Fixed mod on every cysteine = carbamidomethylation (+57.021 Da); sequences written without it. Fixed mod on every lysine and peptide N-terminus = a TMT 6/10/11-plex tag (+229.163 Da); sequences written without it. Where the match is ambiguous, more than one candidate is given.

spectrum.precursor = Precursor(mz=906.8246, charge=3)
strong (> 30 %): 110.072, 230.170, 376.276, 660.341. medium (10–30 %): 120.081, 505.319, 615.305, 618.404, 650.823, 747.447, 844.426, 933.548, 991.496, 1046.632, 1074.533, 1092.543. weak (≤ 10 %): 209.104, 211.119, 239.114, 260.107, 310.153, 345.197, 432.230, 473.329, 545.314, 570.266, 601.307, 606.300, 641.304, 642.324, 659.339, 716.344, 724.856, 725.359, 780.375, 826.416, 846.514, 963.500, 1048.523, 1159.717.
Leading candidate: DSLDPSFTHAMQLLSVEIEK, probability 99%
Explained intensity: 94% | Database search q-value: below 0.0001 | Source protein: KH domain-containing, RNA-binding, signal transduction-associated protein 1 (Khdrbs1, Q60749) | Position in protein: 112-131 | Protein's organism: Mus musculus | Order taken from the database: P5-S6
Peak annotations: 660.341: b4, 110.072: H immonium, 376.276: y1, 230.170: tag ion, 1092.543: b8, 650.823: b10(2+), 120.081: F immonium, 505.319: y2, 933.548: y6, 615.305: b9(2+), 618.404: y3, 1074.533: b8-H2O, 747.447: y4, 844.426: b6, 991.496: b7, 1046.632: y7, 846.514: y5, 606.300: b9-H2O(2+), 826.416: b6-H2O, 780.375: b12(2+), 209.104: internal HA, 545.314: b3, 345.197: b1, 641.304: internal PSFTHA, 432.230: b2, 963.500: a7, 716.344: b11(2+), 1159.717: y8, 239.114: internal TH, 211.119: internal TH-CO, 570.266: internal PSFTH, 260.107: internal MQ, 310.153: internal THA

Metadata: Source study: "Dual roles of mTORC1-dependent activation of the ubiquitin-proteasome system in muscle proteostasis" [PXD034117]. Species sampled: Mus musculus. Experimental condition: material: skeletal muscle. The proteins underwent trypsin digestion. Note that the instrument was Q Exactive HF.